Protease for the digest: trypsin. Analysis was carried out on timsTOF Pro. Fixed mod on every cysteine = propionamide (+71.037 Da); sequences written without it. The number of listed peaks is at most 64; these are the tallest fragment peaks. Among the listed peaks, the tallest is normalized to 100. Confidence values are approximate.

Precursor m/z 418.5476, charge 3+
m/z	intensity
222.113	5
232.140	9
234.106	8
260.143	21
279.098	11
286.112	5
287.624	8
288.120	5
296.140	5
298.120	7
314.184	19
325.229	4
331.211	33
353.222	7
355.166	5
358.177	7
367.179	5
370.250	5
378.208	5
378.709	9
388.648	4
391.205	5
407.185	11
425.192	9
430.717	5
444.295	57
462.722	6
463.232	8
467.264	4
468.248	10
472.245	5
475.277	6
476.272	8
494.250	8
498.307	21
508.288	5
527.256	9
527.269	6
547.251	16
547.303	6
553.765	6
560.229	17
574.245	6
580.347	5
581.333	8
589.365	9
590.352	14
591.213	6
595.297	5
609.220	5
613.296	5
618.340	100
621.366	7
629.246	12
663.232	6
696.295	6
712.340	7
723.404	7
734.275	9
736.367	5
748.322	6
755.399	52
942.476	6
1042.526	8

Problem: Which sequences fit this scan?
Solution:
* NPTWHCIVGR (99%)

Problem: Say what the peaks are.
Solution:
| m/z | ion |
|---|---|
| 232.140 | y2+ |
| 331.211 | y3+ |
| 444.295 | y4+ |
| 618.340 | y5+ |
| 755.399 | y6+ |
| 378.208 | y6++ |
| 1042.526 | y8+ |
| 314.184 | y3-NH3+ |
| 462.722 | y7-NH3++ |
| 407.185 | int. TWH-H2O |
| 425.192 | int. TWH |
| 696.295 | int. PTWHC |